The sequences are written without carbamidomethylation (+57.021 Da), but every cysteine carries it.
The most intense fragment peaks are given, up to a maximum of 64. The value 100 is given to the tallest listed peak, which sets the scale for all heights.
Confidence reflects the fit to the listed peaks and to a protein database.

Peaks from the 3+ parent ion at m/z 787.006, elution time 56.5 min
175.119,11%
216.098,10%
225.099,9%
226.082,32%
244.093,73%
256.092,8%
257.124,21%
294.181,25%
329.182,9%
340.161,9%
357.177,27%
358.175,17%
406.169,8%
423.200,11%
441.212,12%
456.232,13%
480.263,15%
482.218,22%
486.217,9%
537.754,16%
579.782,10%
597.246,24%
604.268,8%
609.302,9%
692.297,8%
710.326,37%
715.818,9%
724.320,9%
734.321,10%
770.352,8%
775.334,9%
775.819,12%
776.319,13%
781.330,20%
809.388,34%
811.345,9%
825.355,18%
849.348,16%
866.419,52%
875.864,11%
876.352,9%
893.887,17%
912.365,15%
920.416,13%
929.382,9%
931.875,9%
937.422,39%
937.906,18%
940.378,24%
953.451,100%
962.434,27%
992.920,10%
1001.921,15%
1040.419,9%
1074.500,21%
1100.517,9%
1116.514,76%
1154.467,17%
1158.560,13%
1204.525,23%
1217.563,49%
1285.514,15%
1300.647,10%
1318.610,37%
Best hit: [Formyl]-SQLESHSDQNMHQAEEWFK - low, 60%; S[Formyl]QLESHSDQNMHQAEEWFK - very low, 25%
The site of the modification is ambiguous.
Protein match: Neurofilament medium polypeptide (NEFM, P07197) | Location: 275-293 | Neutral mass: 2357.996 Da
Marked peaks, assuming the first:
- 216.098: a2
- 225.099: int. SH
- 226.082: b2-H2O
- 244.093: b2
- 294.181: y2
- 329.182: a3
- 357.177: b3
- 480.263: y3
- 486.217: b4
- 537.754: y8^2
- 609.302: y4
- 692.297: b6-H2O
- 715.818: y11-NH3^2
- 724.320: y11^2
- 775.819: b13^2
- 776.319: b13^2 isotope
- 781.330: p-NH3^3
- 809.388: y6
- 811.345: b14^2
- 825.355: y13^2
- 875.864: b15^2
- 893.887: y14^2
- 912.365: b8
- 920.416: y7-NH3
- 931.875: b16-NH3^2
- 940.378: b16^2
- 992.920: y16-H2O^2
- 1001.921: y16^2
- 1040.419: b9
- 1074.500: y8
- 1154.467: b10
- 1285.514: b11

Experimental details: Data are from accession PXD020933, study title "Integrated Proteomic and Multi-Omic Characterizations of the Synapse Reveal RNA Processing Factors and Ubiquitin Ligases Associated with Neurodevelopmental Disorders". Species listed for the study: Homo sapiens and Mus musculus. Sample details: strain: hiPSC-derived induced neurons; material: induced neurons; time: 3 weeks; extract: postsynaptic density fraction. The protease here was trypsin. Spectra from Q Exactive, fragmentation method HCD.